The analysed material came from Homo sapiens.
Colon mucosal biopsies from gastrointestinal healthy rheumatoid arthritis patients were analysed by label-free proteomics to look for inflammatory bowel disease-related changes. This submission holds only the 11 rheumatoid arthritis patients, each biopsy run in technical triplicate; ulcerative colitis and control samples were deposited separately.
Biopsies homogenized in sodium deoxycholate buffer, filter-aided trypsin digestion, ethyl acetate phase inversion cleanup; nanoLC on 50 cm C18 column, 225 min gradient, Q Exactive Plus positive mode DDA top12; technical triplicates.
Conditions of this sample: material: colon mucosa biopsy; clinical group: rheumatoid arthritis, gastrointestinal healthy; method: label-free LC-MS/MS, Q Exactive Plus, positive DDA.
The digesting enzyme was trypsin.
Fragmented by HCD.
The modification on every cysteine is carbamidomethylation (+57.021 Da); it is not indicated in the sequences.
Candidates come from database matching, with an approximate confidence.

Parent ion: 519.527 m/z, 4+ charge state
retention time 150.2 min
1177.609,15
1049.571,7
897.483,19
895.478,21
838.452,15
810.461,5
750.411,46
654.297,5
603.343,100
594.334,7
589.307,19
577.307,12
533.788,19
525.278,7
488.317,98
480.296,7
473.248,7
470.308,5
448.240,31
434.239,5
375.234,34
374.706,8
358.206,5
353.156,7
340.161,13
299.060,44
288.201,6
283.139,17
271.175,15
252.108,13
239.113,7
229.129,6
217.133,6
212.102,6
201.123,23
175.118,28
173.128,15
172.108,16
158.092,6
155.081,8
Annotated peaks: {"155.081": "int. GP", "158.092": "y1-NH3", "173.128": "int. LS-CO", "175.118": "y1", "201.123": "int. LS", "212.102": "int. NP", "239.113": "int. TH", "252.108": "int. HN", "271.175": "y2-NH3", "283.139": "int. PGQ", "288.201": "y2", "340.161": "int. GPGQ", "353.156": "int. THN", "358.206": "y3-NH3", "375.234": "y3", "448.240": "b8 2+", "470.308": "y4-H2O", "480.296": "b4", "488.317": "y4", "525.278": "b10 2+", "577.307": "b5-NH3", "589.307": "b11 2+", "594.334": "b5", "603.343": "y5", "750.411": "y6", "810.461": "a7", "838.452": "b7", "895.478": "b8", "897.483": "y7", "1177.609": "b11"}
ID: KITHNPFGPGQFFDLSIR via the M+1 peak
Est. probability: 0.90
Chemical formula: C97H144N26O25; Theoretical neutral mass: 2073.0796 Da; Matched intensity: 83%; Species: Homo sapiens; Observed mass: 2074.079 Da (M+1 peak); Order not fixed by the main ion series: K1-H4, P6-F7, P9-G10